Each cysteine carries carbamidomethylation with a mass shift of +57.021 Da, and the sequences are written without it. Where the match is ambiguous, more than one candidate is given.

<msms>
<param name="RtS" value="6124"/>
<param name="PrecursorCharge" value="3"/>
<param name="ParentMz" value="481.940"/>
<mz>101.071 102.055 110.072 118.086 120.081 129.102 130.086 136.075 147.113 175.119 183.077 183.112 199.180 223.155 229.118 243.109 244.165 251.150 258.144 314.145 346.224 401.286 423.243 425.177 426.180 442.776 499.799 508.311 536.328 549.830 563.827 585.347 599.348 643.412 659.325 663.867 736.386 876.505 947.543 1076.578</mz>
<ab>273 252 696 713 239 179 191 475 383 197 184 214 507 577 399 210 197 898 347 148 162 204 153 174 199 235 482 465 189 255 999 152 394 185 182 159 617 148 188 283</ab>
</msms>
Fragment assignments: imm(Q) = 101.07, imm(E) = 102.06, imm(H) = 110.07, y_1 = 118.09, a_2 = 223.16, y_2-H2O = 229.12, internal NQ = 243.11, b_2 = 251.15, internal NQA = 314.15, b_3-H2O = 346.22, b_8^2 = 442.78, b_9^2 = 499.80, b_10^2 = 563.83, b_11^2 = 599.35, b_12^2 = 663.87
ID: HLLGRPPINQAEV (99%)
Modified residues: none
Theoretical neutral mass: 1442.7994 Da
Intensity explained: 50%
Backbone bonds with an ion: 6 of 12
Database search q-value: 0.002
Neutral mass: 1442.798 Da
Peptide ends: one end was not made by the enzyme
Residues whose order the peaks leave open: H1-L2, L3-I8

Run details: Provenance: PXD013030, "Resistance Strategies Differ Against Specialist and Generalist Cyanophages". Recorded for this sample: organism: Synechococcus; treatment: cyanophage infection. Proteins were cut into peptides with trypsin. Spectra were recorded on Q Exactive using HCD fragmentation.